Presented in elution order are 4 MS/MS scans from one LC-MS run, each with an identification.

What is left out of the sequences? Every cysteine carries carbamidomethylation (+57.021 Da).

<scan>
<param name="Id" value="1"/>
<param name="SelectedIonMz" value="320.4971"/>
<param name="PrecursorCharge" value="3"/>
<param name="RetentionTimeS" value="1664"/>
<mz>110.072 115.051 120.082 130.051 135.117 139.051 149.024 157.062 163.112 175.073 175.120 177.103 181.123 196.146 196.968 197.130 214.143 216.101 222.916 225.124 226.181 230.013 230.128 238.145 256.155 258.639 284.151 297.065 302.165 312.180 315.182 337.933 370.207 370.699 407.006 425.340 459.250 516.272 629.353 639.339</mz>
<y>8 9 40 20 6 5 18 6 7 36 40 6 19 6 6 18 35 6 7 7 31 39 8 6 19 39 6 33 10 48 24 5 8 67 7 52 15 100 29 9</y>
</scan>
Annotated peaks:
- 110.07: imm H
- 120.08: imm F
- 175.07: a2+
- 175.12: y1+
- 216.10: internal SQ
- 230.13: y3++
- 258.64: y4++
- 312.18: y2+
- 315.18: y5++
- 370.70: y6-NH3++
- 459.25: y3+
- 516.27: y4+
- 629.35: y5+
Peptide: DSQLGFHR, 0.99
Mass error: +7.7 ppm | Order taken from the database: D1-Q3

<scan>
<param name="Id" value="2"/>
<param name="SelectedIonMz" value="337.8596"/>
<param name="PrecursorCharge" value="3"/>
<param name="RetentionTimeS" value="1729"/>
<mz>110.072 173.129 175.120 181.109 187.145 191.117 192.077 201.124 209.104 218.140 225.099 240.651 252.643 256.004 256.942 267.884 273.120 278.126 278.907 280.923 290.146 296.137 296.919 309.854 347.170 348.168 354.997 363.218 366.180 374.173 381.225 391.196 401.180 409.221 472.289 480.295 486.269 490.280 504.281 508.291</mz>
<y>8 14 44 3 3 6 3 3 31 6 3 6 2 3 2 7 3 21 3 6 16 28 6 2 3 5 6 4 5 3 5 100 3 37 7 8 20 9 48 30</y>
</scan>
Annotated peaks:
- 110.07: imm H
- 173.13: internal SL-CO
- 175.12: y1+
- 181.11: a2+
- 201.12: internal SL
- 209.10: b2+
- 225.10: internal HS
- 252.64: y4++
- 273.12: y2-NH3+
- 278.13: b3-H2O+
- 290.15: y2+
- 296.14: b3+
- 374.17: y3-NH3+
- 381.23: a4+
- 391.20: y3+
- 409.22: b4+
- 480.30: a5+
- 486.27: y4-H2O+
- 490.28: b5-H2O+
- 504.28: y4+
- 508.29: b5+
Peptide: AHSLVLTDR, 0.99
Mass error: +6.0 ppm | Order taken from the database: A1-H2

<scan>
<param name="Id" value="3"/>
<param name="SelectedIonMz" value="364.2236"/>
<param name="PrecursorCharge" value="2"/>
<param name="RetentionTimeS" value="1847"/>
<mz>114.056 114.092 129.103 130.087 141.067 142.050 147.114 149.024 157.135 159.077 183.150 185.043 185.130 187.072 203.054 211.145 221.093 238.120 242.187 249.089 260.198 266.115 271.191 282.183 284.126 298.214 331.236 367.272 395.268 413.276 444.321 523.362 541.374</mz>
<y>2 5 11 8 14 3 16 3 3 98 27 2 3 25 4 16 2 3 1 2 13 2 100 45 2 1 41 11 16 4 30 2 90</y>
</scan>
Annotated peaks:
- 129.10: y1-H2O+
- 130.09: y1-NH3+
- 147.11: y1+
- 157.14: internal IA-CO
- 159.08: a2+
- 183.15: internal PI-CO
- 185.13: internal IA
- 187.07: b2+
- 211.15: internal PI
- 242.19: y2-H2O+
- 260.20: y2+
- 266.12: b3-H2O+
- 271.19: y5++
- 282.18: internal API
- 284.13: b3+
- 298.21: internal IAL
- 331.24: y3+
- 395.27: internal PIAL
- 444.32: y4+
- 541.37: y5+
Peptide: DAPIALK, 0.99
Mass error: +6.9 ppm | Order taken from the database: D1-A2

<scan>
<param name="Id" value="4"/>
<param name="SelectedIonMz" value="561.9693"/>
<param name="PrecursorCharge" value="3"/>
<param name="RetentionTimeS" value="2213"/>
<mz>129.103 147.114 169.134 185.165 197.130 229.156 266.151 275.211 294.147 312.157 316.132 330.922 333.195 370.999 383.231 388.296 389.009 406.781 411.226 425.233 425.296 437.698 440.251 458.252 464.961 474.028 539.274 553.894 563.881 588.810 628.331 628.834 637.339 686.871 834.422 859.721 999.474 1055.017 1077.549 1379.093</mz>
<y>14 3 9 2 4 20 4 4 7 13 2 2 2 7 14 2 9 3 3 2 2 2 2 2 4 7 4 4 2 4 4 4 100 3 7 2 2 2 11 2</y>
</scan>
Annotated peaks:
- 129.10: y1-H2O+
- 147.11: y1+
- 169.13: internal VP-CO
- 197.13: internal VP
- 275.21: y2+
- 294.15: b3-H2O+
- 312.16: b3+
- 383.23: a4+
- 388.30: y3+
- 411.23: b4+
- 440.25: internal PVDK
- 458.25: y12+++
- 539.27: y9++
- 588.81: y10++
- 628.33: y11-H2O++
- 628.83: y11-NH3++
- 637.34: y11++
- 686.87: y12++
- 834.42: y7+
- 1077.55: y9+
Peptide: (-17.03)-QSLVPVDKSDDELKK, 0.99
Mass error: +7.9 ppm | Order taken from the database: Q1-L3, D7-K8, S9-E12

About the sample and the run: In terms of species, the sample is from Homo sapiens. Protease used: trypsin. For these spectra the fragmentation method was HCD.